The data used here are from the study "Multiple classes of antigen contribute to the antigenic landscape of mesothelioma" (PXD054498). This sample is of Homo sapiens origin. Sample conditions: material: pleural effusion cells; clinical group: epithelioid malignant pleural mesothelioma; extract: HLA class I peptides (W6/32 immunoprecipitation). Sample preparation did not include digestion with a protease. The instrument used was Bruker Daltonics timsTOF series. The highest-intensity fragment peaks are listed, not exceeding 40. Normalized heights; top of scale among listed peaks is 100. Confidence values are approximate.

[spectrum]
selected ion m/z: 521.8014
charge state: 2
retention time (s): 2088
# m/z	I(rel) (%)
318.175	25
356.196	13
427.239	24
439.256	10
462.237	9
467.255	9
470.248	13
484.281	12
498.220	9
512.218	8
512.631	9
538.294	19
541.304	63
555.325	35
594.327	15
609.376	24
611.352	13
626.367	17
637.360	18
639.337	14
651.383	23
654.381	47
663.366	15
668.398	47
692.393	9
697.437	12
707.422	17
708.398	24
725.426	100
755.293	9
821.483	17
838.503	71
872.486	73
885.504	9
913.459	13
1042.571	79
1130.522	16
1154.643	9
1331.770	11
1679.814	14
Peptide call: AVKNQIALW (very high)
Modified residues: none | Elemental formula: C49H79N13O12 | Calculated monoisotopic mass: 1041.5971 Da | Protein: Protein AATF (AATF, Q9NY61) | Location: 226-234 | Protein's organism: Homo sapiens | Neutral mass: 1041.588 Da
Matched peaks:
m/z 725.426: b7
m/z 872.486: y7
m/z 838.503: b8
m/z 541.304: b5
m/z 654.381: b6
m/z 318.175: y2
m/z 708.398: b7-NH3
m/z 637.360: b6-NH3
m/z 707.422: b7-H2O
m/z 821.483: b8-NH3
m/z 484.281: y4-H2O